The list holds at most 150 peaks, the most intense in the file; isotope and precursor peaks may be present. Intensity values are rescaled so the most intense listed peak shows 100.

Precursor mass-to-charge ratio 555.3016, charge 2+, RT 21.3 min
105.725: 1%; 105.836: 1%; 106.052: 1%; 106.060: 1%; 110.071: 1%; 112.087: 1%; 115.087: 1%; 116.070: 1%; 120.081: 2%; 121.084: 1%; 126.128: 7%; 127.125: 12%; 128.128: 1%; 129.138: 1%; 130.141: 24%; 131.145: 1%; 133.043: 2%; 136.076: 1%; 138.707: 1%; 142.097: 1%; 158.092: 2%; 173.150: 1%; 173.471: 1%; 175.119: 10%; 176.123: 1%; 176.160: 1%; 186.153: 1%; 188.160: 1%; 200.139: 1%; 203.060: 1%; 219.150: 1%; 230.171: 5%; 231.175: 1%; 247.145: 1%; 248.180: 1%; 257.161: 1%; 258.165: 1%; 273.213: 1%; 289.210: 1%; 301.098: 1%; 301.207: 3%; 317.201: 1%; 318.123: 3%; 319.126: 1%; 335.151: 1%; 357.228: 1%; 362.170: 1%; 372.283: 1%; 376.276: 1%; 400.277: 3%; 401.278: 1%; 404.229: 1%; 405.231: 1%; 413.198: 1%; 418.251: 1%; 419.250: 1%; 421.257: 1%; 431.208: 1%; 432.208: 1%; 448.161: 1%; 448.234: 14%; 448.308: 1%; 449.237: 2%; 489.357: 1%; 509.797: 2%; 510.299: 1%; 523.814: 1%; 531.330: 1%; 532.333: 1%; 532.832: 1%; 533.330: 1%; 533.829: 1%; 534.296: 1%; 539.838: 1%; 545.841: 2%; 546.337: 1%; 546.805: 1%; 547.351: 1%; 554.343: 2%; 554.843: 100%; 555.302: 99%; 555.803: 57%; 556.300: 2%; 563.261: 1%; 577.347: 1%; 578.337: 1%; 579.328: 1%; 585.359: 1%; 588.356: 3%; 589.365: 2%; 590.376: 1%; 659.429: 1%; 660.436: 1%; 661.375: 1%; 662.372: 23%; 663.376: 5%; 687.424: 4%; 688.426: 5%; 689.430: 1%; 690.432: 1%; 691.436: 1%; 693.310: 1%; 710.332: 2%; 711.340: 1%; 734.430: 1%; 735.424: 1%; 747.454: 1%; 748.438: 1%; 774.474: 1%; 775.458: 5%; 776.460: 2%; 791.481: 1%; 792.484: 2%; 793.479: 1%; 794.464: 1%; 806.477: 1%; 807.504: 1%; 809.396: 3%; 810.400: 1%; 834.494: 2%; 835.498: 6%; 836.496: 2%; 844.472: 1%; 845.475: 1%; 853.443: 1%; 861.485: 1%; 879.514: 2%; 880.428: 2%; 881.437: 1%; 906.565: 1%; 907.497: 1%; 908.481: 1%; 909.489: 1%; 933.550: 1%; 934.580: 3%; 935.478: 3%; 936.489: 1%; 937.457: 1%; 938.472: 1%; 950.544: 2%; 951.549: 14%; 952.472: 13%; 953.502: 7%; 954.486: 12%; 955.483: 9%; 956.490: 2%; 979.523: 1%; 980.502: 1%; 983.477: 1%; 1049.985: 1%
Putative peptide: [+229.1629]-AVFDLC[+57.0215]R
Certainty: 0.99
Modifications: a TMT 6/10/11-plex tag on the N-terminus and carbamidomethylation on C6
Precursor error: -1.4 ppm
Explained intensity: 56%
Precursor neutral mass: 1108.589 Da
Peak identities: imm(R-NH3) at 112.087, imm(F) at 120.081, imm(F) isotope at 121.084, reporter ion at 126.128, reporter ion at 127.125, reporter ion at 128.128, reporter ion at 129.138, reporter ion at 130.141, reporter ion at 131.145, imm(C(cam)) at 133.043, y1-NH3 at 158.092, y1 at 175.119, y1 isotope at 176.123, tag ion at 230.171, tag ion isotope at 231.175, a1 at 273.213, b1 at 301.207, y2-NH3 at 318.123, y2-NH3 isotope at 319.126, y2 at 335.151, int. VFD at 362.170, a2 at 372.283, b2 at 400.277, b2 isotope at 401.278, y3-NH3 at 431.208, y3-NH3 isotope at 432.208, y3 at 448.234, y3 isotope at 449.237, b3 at 547.351, precursor++ at 555.302, precursor++ isotope at 555.803, precursor++ 2nd isotope at 556.300, y4 at 563.261, b4 at 662.372, b4 isotope at 663.376, y5-NH3 at 693.310, y5 at 710.332, y5 isotope at 711.340, b5 at 775.458, b5 isotope at 776.460, y6 at 809.396, y6 isotope at 810.400, a6 at 907.497, b6 at 935.478, b6 isotope at 936.489

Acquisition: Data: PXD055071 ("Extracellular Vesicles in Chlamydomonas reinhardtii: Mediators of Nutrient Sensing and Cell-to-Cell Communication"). Sample origin: Chlamydomonas reinhardtii. The sample: material: extracellular vesicles from culture medium. The digest was prepared with trypsin. Spectra from Orbitrap Fusion, fragmentation method HCD.